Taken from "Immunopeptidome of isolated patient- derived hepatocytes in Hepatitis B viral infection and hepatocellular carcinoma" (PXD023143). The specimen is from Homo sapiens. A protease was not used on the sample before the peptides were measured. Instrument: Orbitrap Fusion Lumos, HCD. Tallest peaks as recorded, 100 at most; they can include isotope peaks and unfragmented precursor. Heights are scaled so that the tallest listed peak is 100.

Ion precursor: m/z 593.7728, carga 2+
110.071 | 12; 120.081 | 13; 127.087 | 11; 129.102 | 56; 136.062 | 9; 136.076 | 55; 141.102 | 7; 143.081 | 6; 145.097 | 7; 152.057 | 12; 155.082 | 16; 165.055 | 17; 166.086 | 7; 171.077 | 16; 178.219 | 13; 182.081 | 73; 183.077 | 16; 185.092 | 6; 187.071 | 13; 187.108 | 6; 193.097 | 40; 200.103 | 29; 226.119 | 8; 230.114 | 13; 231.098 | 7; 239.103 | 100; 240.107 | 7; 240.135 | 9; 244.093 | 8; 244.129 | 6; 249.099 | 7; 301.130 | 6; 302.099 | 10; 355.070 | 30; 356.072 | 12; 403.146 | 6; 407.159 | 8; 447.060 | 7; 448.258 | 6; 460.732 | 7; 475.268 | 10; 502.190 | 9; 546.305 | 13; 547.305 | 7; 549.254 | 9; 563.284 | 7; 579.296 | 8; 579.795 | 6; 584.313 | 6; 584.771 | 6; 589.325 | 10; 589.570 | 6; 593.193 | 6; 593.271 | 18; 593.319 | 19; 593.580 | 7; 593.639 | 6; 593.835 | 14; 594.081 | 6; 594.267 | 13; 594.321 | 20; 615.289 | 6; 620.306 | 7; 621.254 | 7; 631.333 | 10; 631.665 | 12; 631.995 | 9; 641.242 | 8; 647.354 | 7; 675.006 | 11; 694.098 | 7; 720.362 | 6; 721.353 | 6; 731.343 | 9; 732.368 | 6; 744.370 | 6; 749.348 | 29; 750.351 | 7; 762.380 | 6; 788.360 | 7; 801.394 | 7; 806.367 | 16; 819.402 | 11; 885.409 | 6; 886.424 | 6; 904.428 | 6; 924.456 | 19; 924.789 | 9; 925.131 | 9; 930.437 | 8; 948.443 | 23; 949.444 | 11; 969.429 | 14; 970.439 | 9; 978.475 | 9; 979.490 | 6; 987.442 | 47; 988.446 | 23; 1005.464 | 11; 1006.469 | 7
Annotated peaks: 120.081 (immonium F); 136.076 (immonium Y); 182.081 (y1); 183.077 (b2-NH3); 187.071 (GE internal); 200.103 (b2); 239.103 (y2); 240.107 (y2 iso1); 244.093 (GEG internal); 302.099 (DGE internal); 403.146 (TDGE internal); 407.159 (y4-H2O); 448.258 (KFAT internal); 475.268 (b4); 546.305 (b5); 547.305 (b5 iso1); 549.254 (y10-H2O++); 584.771 (precursor-H2O++); 641.242 (y6); 647.354 (b6); 744.370 (b7-H2O); 762.380 (b7); 801.394 (b8-H2O); 819.402 (b8); 930.437 (b9-H2O); 948.443 (b9); 949.444 (b9 iso1); 969.429 (y9-H2O); 970.439 (y9-H2O iso1); 987.442 (y9); 988.446 (y9 iso1); 1005.464 (b10); 1006.469 (b10 iso1)
Possible identities: {"AQKFATDGEGY": "99%"}
Mods: none
Chemical formula: C52H75N13O19
Monoisotopic mass: 1185.5302 Da
Mass error: +0.7 ppm
Share of listed intensity explained: 44%
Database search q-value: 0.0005
Precursor neutral mass: 1185.531 Da
Residues the ladder does not order: A1-Q2, K3-F4